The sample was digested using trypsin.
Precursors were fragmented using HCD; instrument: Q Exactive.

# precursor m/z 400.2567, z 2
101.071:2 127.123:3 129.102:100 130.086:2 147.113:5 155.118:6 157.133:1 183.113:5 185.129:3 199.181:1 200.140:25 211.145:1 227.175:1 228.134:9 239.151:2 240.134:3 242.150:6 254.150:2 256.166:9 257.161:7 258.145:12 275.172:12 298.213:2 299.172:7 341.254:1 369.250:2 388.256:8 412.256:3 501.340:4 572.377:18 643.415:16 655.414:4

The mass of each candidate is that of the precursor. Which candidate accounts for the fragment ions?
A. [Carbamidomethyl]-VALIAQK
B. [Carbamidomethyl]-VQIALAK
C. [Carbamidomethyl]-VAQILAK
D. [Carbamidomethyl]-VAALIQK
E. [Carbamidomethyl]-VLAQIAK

D
Ion types: b and y; matched: 5 for A, 2 for B, 4 for C, 9 for D and 2 for E.

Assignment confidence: 0.85
Peak identities: {"101.071": "imm. Q", "129.102": "a1", "130.086": "y1-NH3", "147.113": "y1", "157.133": "int(AL-CO)", "185.129": "int(AL)", "199.181": "int(LI-CO)", "200.140": "a2", "227.175": "int(LI)", "228.134": "b2", "242.150": "int(IQ)", "256.166": "int(AAL)", "257.161": "y2-H2O", "258.145": "y2-NH3", "275.172": "y2", "298.213": "int(ALI)", "299.172": "b3", "369.250": "int(AALI)", "388.256": "y3", "412.256": "b4", "501.340": "y4", "572.377": "y5", "643.415": "y6"}